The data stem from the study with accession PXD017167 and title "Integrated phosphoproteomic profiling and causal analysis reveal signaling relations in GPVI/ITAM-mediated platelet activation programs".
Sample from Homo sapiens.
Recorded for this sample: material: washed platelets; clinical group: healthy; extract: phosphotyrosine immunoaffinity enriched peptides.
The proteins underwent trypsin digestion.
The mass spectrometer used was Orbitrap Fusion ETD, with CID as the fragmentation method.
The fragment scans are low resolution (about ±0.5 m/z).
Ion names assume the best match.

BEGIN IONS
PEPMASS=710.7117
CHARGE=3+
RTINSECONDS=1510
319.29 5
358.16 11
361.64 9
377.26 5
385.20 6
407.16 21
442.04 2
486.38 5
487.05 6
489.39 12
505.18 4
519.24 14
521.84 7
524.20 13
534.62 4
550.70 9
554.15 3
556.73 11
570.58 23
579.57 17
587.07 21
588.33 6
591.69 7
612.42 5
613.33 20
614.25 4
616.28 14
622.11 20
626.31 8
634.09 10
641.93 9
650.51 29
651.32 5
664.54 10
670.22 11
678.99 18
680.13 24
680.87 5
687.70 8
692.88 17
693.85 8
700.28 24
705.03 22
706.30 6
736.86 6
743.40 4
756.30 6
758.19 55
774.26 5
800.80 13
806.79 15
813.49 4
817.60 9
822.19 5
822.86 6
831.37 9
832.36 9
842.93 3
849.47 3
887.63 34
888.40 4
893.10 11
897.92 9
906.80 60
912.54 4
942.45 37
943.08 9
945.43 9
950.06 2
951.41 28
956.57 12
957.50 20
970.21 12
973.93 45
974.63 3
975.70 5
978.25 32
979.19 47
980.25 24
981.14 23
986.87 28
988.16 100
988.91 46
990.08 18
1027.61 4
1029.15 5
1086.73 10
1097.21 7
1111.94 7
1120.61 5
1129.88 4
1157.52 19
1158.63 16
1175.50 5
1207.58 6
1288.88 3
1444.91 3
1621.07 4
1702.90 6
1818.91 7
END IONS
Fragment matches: y3 319.29; y5 519.24; y7 973.93; y10^2 622.11; y11^2 650.51; y12^2 678.99; y14^2 758.19; b1 358.16; b3 616.28; b5 774.26; b6 831.37; b9 1086.73; b10 1157.52; b10^2 579.57; b12^2 806.79; b14^2 906.80; b15^2 950.06; b16^2 978.25; y7-17 956.57; y8-17 1027.61; b5-18 756.30; a3 588.33; b14-17^2 or b14-18^2 897.92; precursor-18^3 705.03; b10 M+1 1158.63
Top hit: [TMT6plex]-QEEASGGPTAPK[TMT6plex]AESGR
ID confidence: 99%
Other contenders: none in contention
PTMs: a TMT 6/10/11-plex tag on the N-terminus and a TMT 6/10/11-plex tag on K12
Elemental formula: C83[13C]8H150N24[15N]2O32
From protein: Vasodilator-stimulated phosphoprotein (VASP, P50552)
Residues: 241-257
Protein's organism: Homo sapiens
Order not fixed by the main ion series: A4-S5, P8-T9, P11-K12, A13-E14